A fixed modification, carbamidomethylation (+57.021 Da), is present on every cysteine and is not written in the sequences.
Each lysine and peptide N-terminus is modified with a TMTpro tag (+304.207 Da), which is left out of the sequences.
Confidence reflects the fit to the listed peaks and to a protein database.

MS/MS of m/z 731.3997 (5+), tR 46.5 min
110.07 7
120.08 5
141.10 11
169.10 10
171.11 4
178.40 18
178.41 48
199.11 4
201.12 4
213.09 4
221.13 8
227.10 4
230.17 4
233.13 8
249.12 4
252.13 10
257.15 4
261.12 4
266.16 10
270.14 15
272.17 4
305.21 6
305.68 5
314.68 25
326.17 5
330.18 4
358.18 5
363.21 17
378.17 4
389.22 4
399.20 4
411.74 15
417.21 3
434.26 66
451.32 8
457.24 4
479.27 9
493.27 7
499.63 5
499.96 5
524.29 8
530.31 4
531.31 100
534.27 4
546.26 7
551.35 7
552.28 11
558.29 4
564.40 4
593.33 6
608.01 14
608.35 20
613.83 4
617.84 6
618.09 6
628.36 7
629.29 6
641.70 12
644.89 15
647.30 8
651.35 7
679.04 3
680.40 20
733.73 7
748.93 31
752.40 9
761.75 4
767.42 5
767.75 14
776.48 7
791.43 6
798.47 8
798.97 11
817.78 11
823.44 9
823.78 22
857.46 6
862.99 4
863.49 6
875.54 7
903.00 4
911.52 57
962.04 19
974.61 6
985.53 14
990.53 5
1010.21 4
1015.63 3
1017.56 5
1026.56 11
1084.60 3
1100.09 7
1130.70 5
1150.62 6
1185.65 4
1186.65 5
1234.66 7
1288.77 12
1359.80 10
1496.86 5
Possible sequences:
  EPPPPYVTPATFETPEVHAGTGVVGNKPR (prob. 0.99)
Monoisotopic mass: 3651.9546 Da; Mass error: +2.0 ppm; Bond coverage: 20 of 28; Taxon: Homo sapiens; Residues the ladder does not order: P4-Y6, P9-A10, G20-T21, G22-V23, G25-K27, P28-R29
Fragment annotation:
531.31  b2
434.26  b1
911.52  y15++
748.93  y12++
823.78  y21+++ M+1
680.40  y11++
608.35  y15+++ M+1
962.04  y16++
644.89  y10++
270.14  internal-TPA
608.01  y15+++
985.53  b6
641.70  y16+++
1288.77  y10
552.28  internal-PPPPY
141.10  internal-PA-CO
798.97  y13++ M+1
1026.56  y17++
1359.80  y11
169.10  internal-PA
252.13  internal-TPA-H2O
823.44  y21+++
798.47  y13++
647.30  internal-PATFET
221.13  internal-TF-CO
233.13  internal-PY-CO
733.73  y18+++
1234.66  y21++
628.36  b3
110.07  immonium H
546.26  internal-PATFE
651.35  internal-PPPPYV
875.54  y5
1100.09  y18++
863.49  y14++ M+1
1150.62  y19++
974.61  y6
305.21  intact tag
499.96  y12+++ M+1
1017.56  y17-H2O++
358.18  internal-PPY
1496.86  y12
499.63  y12+++
120.08  immonium F
1186.65  b8 M+1
767.42  y19+++
326.17  internal-PEV
1130.70  y8
261.12  internal-PY
389.22  internal-PPPP
227.10  internal-PE
457.24  internal-PPYV
378.17  internal-TFE
199.11  internal-TP
558.29  internal-PPYVT
249.12  internal-TF
1185.65  b8
171.11  internal-TP-CO
862.99  y14++
903.00  y15-NH3++
201.12  internal-VT
272.17  y2
534.27  internal-PEVHA
1084.60  b7
417.21  internal-PATF

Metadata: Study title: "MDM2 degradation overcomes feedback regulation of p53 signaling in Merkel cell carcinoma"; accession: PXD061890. Origin (species): Homo sapiens. enzyme=trypsin. Tandem mass spectra were obtained on Orbitrap Fusion Lumos by means of HCD fragmentation.